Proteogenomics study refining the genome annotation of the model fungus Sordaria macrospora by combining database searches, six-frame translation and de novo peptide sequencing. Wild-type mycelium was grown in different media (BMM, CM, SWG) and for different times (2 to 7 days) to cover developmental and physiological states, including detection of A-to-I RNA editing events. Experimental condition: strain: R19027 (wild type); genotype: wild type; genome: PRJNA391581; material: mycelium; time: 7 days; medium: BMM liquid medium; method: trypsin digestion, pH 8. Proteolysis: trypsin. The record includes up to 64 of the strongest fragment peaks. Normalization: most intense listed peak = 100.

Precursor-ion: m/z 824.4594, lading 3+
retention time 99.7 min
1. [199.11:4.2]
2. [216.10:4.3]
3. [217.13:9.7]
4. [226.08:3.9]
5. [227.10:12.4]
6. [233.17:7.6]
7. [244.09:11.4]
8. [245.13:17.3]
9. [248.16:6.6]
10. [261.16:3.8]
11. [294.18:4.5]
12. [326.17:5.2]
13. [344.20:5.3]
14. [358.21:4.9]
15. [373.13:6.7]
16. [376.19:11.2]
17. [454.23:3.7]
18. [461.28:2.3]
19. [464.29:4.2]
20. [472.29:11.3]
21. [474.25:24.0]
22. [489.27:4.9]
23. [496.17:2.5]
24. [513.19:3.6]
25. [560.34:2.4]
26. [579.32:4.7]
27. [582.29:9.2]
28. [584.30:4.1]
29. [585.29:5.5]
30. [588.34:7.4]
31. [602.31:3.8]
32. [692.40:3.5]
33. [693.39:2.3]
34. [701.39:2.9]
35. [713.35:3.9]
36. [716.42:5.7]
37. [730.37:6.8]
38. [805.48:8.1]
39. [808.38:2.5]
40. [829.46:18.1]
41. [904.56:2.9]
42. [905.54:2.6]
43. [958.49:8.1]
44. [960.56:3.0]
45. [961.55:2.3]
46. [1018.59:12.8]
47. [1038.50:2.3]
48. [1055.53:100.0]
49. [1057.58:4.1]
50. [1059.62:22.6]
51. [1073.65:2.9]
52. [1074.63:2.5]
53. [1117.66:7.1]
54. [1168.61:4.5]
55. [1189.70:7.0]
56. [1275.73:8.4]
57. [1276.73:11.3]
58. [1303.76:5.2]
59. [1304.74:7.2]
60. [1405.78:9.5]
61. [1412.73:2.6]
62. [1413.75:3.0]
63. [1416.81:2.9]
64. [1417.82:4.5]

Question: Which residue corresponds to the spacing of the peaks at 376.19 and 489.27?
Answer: The residue matching the gap of 113.08 is leucine or isoleucine (L/I), residue mass 113.08.

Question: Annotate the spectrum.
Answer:
248.16 y2 +TK
474.25 y4 +PE
602.31 y5 +Q
730.37 y6 +Q
958.49 y8 +EV
1055.53 y9 +P
1168.61 y10 +L
1412.73 y12 +PF
261.16 b2 +FL
376.19 b3 +D
489.27 b4 +L
588.34 b5 +V
960.56 b8 +KPF
1059.62 b9 +V
1303.76 b11 +PF
1416.81 b12 +L
584.30 y5-H2O
585.29 y5-NH3
713.35 y6-NH3
1038.50 y9-NH3
233.17 a2
461.28 a4
560.34 a5
199.11 PE-CO internal
217.13 PF-CO internal
227.10 PE internal
245.13 PF internal
326.17 PEV internal
344.20 PFV internal
358.21 PFL internal
454.23 PEVQ internal
472.29 VKPF internal
582.29 PEVQQ internal
1417.82 b12 isotope

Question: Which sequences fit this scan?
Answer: FLDLVKPFVPFLPEVQQPETK 0.99
Further peaks fit a co-eluting peptide: NEESAVNVLLDAVFK, 2+, precursor 824.44. Ions: b2 244.09, y2 294.18, b3 373.13, y4 464.29, y5 579.32, y6 692.40, y7 805.48, y9 1018.59, y10 1117.66, y12 1275.73